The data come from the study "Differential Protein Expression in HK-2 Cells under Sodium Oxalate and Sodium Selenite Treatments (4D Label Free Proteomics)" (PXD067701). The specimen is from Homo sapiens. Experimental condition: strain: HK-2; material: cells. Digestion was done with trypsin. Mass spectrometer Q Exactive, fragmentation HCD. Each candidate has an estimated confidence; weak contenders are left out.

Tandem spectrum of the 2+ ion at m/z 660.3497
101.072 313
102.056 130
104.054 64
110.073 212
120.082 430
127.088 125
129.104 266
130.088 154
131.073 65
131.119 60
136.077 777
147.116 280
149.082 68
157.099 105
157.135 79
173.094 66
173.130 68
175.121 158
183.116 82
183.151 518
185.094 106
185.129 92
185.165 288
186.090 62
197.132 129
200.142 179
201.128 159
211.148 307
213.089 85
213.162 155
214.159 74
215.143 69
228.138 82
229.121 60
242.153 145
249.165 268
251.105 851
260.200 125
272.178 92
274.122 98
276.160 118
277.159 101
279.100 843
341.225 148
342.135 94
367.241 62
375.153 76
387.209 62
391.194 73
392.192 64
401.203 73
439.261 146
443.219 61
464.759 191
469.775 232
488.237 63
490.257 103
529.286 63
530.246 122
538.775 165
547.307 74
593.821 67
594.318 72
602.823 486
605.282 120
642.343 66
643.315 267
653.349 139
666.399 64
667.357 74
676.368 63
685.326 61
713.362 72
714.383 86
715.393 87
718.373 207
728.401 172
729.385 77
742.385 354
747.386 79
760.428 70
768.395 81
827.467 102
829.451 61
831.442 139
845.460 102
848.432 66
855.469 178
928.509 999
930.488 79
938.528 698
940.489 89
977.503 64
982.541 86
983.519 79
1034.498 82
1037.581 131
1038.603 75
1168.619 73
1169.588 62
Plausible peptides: {"DYIPLLDVDEK": 0.99}
Modifications: none | Precursor error: +14.5 ppm | Matched intensity: 38% | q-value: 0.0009 | Protein: Microtubule-associated protein 4 (MAP4, P27816) | Residues: 46-56 | Protein's organism: Homo sapiens | Neutral mass: 1318.685 Da | Peptide ends: one end was not made by the enzyme | Order taken from the database: none
Annotated peaks:
ion	m/z
y(1)+	147.116
y(2)+	276.160
y(3)+	391.194
y(4)+	490.257
y(5)+	605.282
y(6)+	718.373
y(7)+	831.442
y(8)+	928.509
y(8)++	464.759
y(10)++	602.823
b(2)+	279.100
b(3)+	392.192
b(6)+	715.393
y(1)-H2O+	129.104
y(1)-NH3+	130.088
y(10)-H2O++	593.821
y(10)-NH3++	594.318
a(2)+	251.105
PLLD internal	439.261
LDVD internal	443.219
immonium E	102.056
immonium Y	136.077